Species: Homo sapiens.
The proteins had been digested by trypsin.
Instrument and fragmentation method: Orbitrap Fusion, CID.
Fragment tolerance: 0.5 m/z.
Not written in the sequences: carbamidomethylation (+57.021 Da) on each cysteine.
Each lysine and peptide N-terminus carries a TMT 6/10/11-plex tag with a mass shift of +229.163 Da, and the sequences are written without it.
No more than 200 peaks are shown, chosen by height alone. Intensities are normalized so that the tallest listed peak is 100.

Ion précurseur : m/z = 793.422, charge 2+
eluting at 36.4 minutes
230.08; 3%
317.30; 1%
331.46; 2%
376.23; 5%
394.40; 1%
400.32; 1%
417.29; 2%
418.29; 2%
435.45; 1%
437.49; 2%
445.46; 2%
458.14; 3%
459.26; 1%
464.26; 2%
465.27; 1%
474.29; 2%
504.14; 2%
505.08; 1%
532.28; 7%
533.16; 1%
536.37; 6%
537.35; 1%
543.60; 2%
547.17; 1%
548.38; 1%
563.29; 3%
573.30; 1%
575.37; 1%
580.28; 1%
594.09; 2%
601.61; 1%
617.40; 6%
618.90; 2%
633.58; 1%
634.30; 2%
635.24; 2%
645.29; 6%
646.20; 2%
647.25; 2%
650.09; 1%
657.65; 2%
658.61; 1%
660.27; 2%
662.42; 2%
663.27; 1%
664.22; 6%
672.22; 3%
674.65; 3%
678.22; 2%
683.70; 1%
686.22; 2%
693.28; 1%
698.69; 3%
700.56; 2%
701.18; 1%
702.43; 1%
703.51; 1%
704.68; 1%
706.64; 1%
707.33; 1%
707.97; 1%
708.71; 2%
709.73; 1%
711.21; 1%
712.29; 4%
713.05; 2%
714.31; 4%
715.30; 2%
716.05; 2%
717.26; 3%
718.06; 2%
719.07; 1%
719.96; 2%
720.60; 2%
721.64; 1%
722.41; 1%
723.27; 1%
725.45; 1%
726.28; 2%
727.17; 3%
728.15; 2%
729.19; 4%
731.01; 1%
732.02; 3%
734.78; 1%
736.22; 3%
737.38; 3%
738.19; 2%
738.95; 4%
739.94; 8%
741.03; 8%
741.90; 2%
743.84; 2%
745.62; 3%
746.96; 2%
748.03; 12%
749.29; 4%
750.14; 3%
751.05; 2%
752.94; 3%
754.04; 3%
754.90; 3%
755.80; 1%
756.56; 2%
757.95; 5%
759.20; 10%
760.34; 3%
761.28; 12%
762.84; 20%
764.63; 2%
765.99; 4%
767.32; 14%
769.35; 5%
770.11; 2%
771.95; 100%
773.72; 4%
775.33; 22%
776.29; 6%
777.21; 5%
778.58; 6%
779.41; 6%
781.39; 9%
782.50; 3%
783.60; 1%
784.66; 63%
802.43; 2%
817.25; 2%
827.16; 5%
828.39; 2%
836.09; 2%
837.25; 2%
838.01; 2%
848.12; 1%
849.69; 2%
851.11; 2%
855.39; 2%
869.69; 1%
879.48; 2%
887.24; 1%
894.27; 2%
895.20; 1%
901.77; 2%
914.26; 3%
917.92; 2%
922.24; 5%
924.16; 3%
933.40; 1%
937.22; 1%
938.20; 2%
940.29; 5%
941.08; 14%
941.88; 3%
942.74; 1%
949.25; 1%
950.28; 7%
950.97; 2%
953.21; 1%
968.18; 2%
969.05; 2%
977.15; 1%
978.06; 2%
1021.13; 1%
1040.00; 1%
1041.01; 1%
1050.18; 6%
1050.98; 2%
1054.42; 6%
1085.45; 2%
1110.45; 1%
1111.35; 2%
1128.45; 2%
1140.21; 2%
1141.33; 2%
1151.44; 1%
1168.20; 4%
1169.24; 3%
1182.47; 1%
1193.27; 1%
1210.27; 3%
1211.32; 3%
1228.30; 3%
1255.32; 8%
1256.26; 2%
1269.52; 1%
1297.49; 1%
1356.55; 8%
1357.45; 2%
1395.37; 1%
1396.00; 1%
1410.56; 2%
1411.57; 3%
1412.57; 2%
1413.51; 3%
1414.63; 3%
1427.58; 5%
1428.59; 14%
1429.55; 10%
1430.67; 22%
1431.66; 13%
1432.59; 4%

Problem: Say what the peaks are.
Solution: [(376.23, "y1+"), (504.14, "a3+"), (532.28, "b3+"), (533.16, "b3+ M+1"), (536.37, "y2+"), (537.35, "y2+ M+1"), (645.29, "b4+"), (664.22, "y3+"), (759.20, "b5+"), (760.34, "b5+ M+1"), (784.66, "precursor-H2O++"), (922.24, "b6+"), (941.08, "y5+"), (1054.42, "y6+")]

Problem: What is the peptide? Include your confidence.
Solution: TSNLNYQCK (0.99)

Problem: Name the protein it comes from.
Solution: Zinc finger homeobox protein 3 (ZFHX3, Q15911), residues 2323 to 2331.

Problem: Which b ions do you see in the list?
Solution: b3, b4, b5 and b6.

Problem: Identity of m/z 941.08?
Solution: The ion y5+ accounts for m/z 941.08: the last 5 residues (NYQCK), charge 1+.

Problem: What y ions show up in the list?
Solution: y1, y2, y3, y5 and y6.